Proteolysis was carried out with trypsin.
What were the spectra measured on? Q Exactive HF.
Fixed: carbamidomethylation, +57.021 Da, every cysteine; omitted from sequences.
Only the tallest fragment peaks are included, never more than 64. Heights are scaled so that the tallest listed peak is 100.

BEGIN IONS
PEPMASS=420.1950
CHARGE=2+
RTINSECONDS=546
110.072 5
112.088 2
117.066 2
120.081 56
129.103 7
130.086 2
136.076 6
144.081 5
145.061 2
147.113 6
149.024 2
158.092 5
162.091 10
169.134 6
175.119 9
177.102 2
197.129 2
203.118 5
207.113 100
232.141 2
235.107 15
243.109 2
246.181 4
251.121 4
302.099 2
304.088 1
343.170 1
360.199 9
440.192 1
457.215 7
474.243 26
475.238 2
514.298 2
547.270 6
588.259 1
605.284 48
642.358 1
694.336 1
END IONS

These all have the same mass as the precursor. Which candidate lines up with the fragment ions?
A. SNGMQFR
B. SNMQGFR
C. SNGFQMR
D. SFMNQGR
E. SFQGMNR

Answer: D

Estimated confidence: confident, 99%
Assigned peaks: 112.088 -> imm R-NH3; 120.081 -> imm F; 158.092 -> y1-NH3; 175.119 -> y1; 207.113 -> a2; 232.141 -> y2; 235.107 -> b2; 243.109 -> internal NQ; 343.170 -> y3-NH3; 360.199 -> y3; 457.215 -> y4-NH3; 474.243 -> y4; 588.259 -> y5-NH3; 605.284 -> y5